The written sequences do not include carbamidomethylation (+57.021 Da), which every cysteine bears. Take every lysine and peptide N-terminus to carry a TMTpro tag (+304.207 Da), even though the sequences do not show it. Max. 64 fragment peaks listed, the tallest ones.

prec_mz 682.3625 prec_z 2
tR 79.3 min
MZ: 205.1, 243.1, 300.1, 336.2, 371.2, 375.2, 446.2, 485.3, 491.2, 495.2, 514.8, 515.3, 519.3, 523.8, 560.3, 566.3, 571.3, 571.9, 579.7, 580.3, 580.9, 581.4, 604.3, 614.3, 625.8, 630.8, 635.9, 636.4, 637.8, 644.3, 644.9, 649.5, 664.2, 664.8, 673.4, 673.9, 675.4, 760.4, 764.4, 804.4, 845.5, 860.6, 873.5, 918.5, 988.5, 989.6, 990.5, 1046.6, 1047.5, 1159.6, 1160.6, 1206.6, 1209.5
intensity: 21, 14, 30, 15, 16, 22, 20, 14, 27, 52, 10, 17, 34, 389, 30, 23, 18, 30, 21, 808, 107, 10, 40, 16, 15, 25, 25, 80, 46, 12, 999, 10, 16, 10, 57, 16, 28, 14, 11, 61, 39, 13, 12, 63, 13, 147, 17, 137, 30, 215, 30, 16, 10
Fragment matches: 205.1 y2, 375.2 y4, 446.2 y5, 560.3 y6, 491.2 b1, 604.3 b2, 675.4 b3, 804.4 b4, 918.5 b5, 989.6 b6, 1046.6 b7, 1159.6 b8, 300.1 y3-H2O, 673.4 parent-H2O 2+, 990.5 b6 isotope, 1047.5 b7 isotope, 1160.6 b8 isotope
Hits:
  WIAENAGLEG (very high, 99%)
Molecular formula: C55[13C]7H95N13[15N]2O19; Calculated mass: 1362.7104 Da; Precursor error: +0.0 ppm; Intensity explained: 25%; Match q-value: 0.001; Termini: one end was not made by the enzyme; Residues the ladder does not order: E9-G10

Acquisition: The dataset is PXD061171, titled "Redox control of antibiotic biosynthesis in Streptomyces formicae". This sample is of Streptomyces formicae origin. Experimental condition: material: whole-cell biomass; medium: SFM agar; time: 5 days growth. The proteins underwent trypsin digestion. Acquisition details: instrument Orbitrap Eclipse, fragmentation CID. Low-resolution MS/MS; allow 0.5 m/z on fragment masses.